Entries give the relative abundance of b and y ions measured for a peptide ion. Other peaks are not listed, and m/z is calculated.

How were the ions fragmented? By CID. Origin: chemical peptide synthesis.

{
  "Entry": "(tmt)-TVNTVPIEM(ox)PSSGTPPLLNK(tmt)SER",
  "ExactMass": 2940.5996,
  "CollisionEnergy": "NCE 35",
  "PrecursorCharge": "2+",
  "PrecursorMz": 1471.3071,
  "m_z": [1282.768, 744.445, 1711.954, 1440.837, 645.377, 1083.625, 1858.989, 954.582, 1099.588, 1230.660, 1383.816, 1659.846, 544.329, 862.494, 1414.745],
  "height": [100, 88, 75, 50, 38, 38, 38, 25, 25, 25, 25, 25, 12, 12, 12],
  "assignment": ["y9", "b5", "y14", "y11", "b4", "b8", "y15", "b7", "y18++", "b9", "y10", "b14", "b3", "y5", "b11"]
}

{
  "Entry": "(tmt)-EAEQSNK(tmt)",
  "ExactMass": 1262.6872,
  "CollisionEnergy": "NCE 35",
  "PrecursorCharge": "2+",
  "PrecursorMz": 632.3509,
  "m_z": [559.292, 905.489, 705.409, 577.351, 359.213, 687.351, 834.452, 376.276, 490.319, 430.250, 888.426, 774.383],
  "height": [100, 88, 73, 61, 58, 55, 39, 38, 32, 31, 31, 13],
  "assignment": ["b3", "y6", "y4", "y3", "b1", "b4", "y5", "y1", "y2", "b2", "b6", "b5"]
}

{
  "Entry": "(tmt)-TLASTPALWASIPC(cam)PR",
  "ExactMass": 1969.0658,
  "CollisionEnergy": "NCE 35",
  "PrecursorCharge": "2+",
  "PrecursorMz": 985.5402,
  "m_z": [1267.662, 703.419, 515.339, 1455.741, 529.255, 602.371, 444.302, 1526.778, 800.408, 1368.709, 871.509, 1170.609, 331.218, 729.371, 1639.862, 642.339, 1099.572, 1241.709, 1328.741, 1441.825, 585.808, 432.202, 684.858, 1698.909, 1795.961],
  "height": [100, 34, 33, 31, 28, 27, 22, 21, 19, 18, 17, 15, 13, 12, 12, 9, 9, 9, 9, 6, 3, 1, 1, 1, 1],
  "assignment": ["y11", "b5", "b3", "y13", "y4", "b4", "b2", "y14", "y7", "y12", "b7", "y10", "b1", "y6", "y15", "y5", "y9", "b10", "b11", "b12", "y10++", "y3", "y12++", "b14", "b15"]
}

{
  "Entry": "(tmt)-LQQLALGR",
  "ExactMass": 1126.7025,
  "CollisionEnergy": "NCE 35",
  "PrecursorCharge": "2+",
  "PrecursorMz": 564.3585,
  "m_z": [783.493, 785.463, 896.577, 599.371, 712.456, 953.598, 343.254, 471.313, 657.404, 416.262, 529.346, 175.119, 345.224, 232.140, 329.206],
  "height": [100, 77, 56, 50, 47, 42, 37, 28, 25, 18, 17, 13, 10, 6, 2],
  "assignment": ["b5", "y7", "b6", "b3", "b4", "b7", "b1", "b2", "y6", "y4", "y5", "y1", "y3", "y2", "y6++"]
}

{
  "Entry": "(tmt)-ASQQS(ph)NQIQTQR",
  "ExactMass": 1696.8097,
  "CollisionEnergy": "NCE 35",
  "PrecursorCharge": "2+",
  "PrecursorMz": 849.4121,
  "m_z": [887.469, 532.284, 645.368, 644.357, 516.298, 1166.540, 1053.456, 1054.468, 1294.599, 404.225, 303.178, 773.426, 388.239, 811.355, 591.767, 301.207, 387.217, 1397.617, 1523.705, 925.398, 655.796, 699.312, 527.737, 1182.526],
  "height": [100, 64, 53, 51, 46, 44, 36, 30, 25, 23, 22, 20, 18, 15, 13, 12, 11, 8, 8, 6, 5, 5, 3, 1],
  "assignment": ["y7", "y4", "y5", "b4", "b3", "b8", "b7", "y8", "b9", "y3", "y2", "y6", "b2", "b5", "y9++", "b1", "y6++", "y11", "b11", "b6", "y10++", "y11++", "y8++", "y9"]
}

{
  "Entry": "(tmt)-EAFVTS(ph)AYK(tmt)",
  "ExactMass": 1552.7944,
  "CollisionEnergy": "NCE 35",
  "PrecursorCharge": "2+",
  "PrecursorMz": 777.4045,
  "m_z": [676.387, 376.276, 610.376, 577.318, 1178.533, 359.213, 430.250, 539.339, 1195.596, 977.491, 562.783, 489.249, 878.422, 1124.559, 598.302, 1015.470, 389.191, 944.433],
  "height": [100, 99, 79, 66, 40, 38, 37, 37, 26, 19, 18, 17, 13, 12, 4, 4, 2, 2],
  "assignment": ["b4", "y1", "y3", "b3", "b8", "b1", "b2", "y2", "y8", "y6", "y7++", "y6++", "y5", "y7", "y8++", "b7", "y4++", "b6"]
}

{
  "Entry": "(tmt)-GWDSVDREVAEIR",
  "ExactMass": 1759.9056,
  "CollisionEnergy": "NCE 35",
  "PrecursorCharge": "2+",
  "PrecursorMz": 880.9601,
  "m_z": [588.298, 1473.717, 889.425, 716.394, 587.351, 1173.622, 288.203, 793.904, 1474.729, 1174.569, 737.868, 1586.801, 473.271, 675.330, 774.398, 1344.675, 287.192, 488.283, 644.828, 672.841, 1045.526, 1273.637, 436.751, 494.265, 523.267, 1086.590, 543.799, 637.322, 987.522],
  "height": [100, 59, 56, 53, 49, 41, 37, 26, 26, 24, 21, 13, 8, 8, 8, 4, 3, 3, 3, 3, 3, 3, 2, 2, 2, 2, 1, 1, 1],
  "assignment": ["b3", "b11", "b6", "y6", "y5", "y10", "y2", "b12++", "y12", "b8", "y12++", "b12", "b2", "b4", "b5", "b10", "b1", "y4", "y11++", "b10++", "b7", "b9", "y7++", "y8++", "b7++", "y9", "y9++", "b9++", "y8"]
}

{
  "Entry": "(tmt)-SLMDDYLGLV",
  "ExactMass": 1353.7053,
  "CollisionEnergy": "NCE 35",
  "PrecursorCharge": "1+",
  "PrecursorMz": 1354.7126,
  "m_z": [1237.634, 1067.528, 791.381, 1124.550, 954.444, 676.354, 561.327, 430.286],
  "height": [100, 70, 69, 61, 48, 32, 6, 3],
  "assignment": ["b9", "b7", "b5", "b8", "b6", "b4", "b3", "b2"]
}

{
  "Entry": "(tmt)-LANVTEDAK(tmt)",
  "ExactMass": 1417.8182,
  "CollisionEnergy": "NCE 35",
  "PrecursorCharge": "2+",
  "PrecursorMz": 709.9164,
  "m_z": [447.313, 972.520, 376.276, 792.430, 891.498, 1076.578, 627.403, 1043.557, 528.334, 1005.541, 562.340, 343.254, 414.291, 857.493, 691.382, 728.450, 446.253, 538.793],
  "height": [100, 88, 49, 32, 27, 27, 26, 26, 25, 22, 19, 17, 15, 14, 12, 9, 2, 2],
  "assignment": ["y2", "b7", "y1", "y5", "y6", "y8", "b4", "b8", "b3", "y7", "y3", "b1", "b2", "b6", "y4", "b5", "y6++", "y8++"]
}

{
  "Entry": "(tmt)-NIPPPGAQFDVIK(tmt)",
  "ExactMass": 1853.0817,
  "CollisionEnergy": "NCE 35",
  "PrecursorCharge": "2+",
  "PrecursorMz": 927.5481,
  "m_z": [1397.799, 699.403, 457.297, 344.213, 588.428, 651.403, 1266.668, 376.276, 1300.746, 1203.693, 876.514, 489.360, 602.350, 703.455, 850.524, 1478.820, 554.350, 755.945, 978.582, 1106.641, 1151.641, 1365.736, 1510.883, 489.795, 805.477, 1004.573, 1049.619],
  "height": [100, 58, 41, 26, 25, 18, 15, 14, 14, 12, 10, 6, 6, 6, 6, 5, 4, 3, 3, 3, 3, 3, 3, 2, 2, 2, 2],
  "assignment": ["y11", "y11++", "b2", "b1", "y3", "b4", "b10", "y1", "y10", "y9", "b7", "y2", "y9++", "y4", "y5", "b12", "b3", "y12++", "y6", "y8", "b9", "b11", "y12", "y6++", "b6", "b8", "y7"]
}